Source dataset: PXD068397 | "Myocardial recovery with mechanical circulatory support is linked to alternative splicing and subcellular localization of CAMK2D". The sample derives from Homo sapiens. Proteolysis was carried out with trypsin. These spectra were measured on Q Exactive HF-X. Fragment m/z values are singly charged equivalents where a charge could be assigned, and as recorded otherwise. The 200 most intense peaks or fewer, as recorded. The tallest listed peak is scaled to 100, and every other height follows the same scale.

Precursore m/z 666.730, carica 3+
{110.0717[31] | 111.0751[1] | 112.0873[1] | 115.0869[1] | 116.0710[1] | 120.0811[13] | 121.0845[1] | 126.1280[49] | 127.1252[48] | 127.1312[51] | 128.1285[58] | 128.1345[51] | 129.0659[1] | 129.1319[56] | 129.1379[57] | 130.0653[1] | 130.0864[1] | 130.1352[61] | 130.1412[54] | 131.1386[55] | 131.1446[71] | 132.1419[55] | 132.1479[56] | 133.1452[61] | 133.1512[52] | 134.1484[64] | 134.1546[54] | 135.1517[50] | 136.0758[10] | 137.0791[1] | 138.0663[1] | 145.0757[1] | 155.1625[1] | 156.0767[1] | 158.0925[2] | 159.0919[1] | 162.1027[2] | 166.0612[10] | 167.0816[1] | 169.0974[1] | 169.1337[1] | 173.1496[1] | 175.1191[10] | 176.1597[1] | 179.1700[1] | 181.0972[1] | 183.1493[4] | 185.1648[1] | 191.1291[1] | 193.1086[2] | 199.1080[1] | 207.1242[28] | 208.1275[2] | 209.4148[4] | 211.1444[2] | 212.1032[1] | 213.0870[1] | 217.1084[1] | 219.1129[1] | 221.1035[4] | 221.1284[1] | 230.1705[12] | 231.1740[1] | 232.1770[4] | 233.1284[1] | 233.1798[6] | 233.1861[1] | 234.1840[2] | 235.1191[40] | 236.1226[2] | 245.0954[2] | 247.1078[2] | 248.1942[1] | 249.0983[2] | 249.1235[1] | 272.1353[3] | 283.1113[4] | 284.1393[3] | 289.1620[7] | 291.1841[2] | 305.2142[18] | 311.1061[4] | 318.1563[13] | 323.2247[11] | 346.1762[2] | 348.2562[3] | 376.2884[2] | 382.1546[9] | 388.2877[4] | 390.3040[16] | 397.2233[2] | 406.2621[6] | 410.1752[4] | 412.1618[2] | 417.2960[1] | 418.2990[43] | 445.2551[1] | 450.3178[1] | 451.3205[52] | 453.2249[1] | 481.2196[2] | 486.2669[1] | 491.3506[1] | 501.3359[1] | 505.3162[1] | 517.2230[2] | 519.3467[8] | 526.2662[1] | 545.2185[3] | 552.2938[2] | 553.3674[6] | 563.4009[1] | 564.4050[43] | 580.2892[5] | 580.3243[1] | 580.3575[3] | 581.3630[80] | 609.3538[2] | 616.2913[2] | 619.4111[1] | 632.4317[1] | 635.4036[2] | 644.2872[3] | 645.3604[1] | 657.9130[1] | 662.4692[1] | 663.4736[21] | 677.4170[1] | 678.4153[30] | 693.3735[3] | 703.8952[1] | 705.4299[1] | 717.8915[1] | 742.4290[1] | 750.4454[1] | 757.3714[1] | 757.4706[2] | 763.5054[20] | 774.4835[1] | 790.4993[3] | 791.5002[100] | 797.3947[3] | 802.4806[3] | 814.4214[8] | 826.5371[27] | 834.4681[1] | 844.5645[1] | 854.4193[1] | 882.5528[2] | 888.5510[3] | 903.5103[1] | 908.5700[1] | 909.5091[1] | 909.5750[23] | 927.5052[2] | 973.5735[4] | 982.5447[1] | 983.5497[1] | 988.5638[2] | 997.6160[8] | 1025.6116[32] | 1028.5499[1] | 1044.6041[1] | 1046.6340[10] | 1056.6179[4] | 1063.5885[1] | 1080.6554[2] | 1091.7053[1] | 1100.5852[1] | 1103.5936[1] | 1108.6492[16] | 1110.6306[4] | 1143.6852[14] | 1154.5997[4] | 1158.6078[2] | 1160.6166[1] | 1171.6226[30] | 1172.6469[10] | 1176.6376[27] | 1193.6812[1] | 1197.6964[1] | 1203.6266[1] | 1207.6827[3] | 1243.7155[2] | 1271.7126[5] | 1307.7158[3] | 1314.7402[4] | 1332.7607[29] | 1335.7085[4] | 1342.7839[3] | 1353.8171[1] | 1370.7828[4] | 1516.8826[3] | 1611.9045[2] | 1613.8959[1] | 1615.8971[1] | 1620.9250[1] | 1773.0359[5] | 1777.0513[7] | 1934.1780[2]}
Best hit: [+304.2071]-IYPLPHM[+15.9949]YVIK[+304.2071] (99%)
Elemental formula: C84[13C]14H154N16[15N]4O21S
Monoisotopic mass: 1997.1669 Da
Explained intensity: 82%
Cleavages seen: 10 of 10
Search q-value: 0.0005
Precursor neutral mass: 1997.168 Da
Order not fixed by the main ion series: none
Labelled peaks:
- immonium H, 110.0717
- immonium H M+1, 111.0751
- reporter ion, 126.1280
- reporter ion, 127.1252
- reporter ion, 127.1312
- reporter ion, 128.1285
- reporter ion, 128.1345
- reporter ion, 129.1319
- reporter ion, 129.1379
- reporter ion, 130.1352
- reporter ion, 130.1412
- reporter ion, 131.1386
- reporter ion, 131.1446
- reporter ion, 132.1419
- reporter ion, 132.1479
- reporter ion, 133.1452
- reporter ion, 133.1512
- reporter ion, 134.1484
- reporter ion, 134.1546
- reporter ion, 135.1517
- immonium Y, 136.0758
- immonium Y M+1, 137.0791
- internal PL-CO, 183.1493
- internal PH-CO, 207.1242
- internal PH-CO M+1, 208.1275
- internal PL, 211.1444
- internal PH, 235.1191
- internal PH M+1, 236.1226
- internal M[+15.9949]Y-CO, 283.1113
- whole tag, 305.2142
- internal M[+15.9949]Y, 311.1061
- internal PHM[+15.9949], 382.1546
- a1, 390.3040
- internal M[+15.9949]YV, 410.1752
- b1, 418.2990
- internal PLPH, 445.2551
- y1, 451.3205
- internal PHM[+15.9949]Y, 545.2185
- a2, 553.3674
- y2, 564.4050
- b2, 581.3630
- internal PHM[+15.9949]YV, 644.2872
- y3, 663.4736
- b3, 678.4153
- b9²⁺, 717.8915
- internal PHM[+15.9949]YVI, 757.3714
- a4, 763.5054
- b4, 791.5002
- y4, 826.5371
- b5, 888.5510
- y5-CH4SO, 909.5750
- y5, 973.5735
- a6, 997.6160
- b6, 1025.6116
- y6-CH4SO, 1046.6340
- b7-CH4SO, 1108.6492
- y6, 1110.6306
- y7-CH4SO, 1143.6852
- b7, 1172.6469
- y7, 1207.6827
- b8-CH4SO, 1271.7126
- a8, 1307.7158
- b8, 1335.7085
- y9-CH4SO, 1353.8171
- b9-CH4SO, 1370.7828
- y10-CH4SO, 1516.8826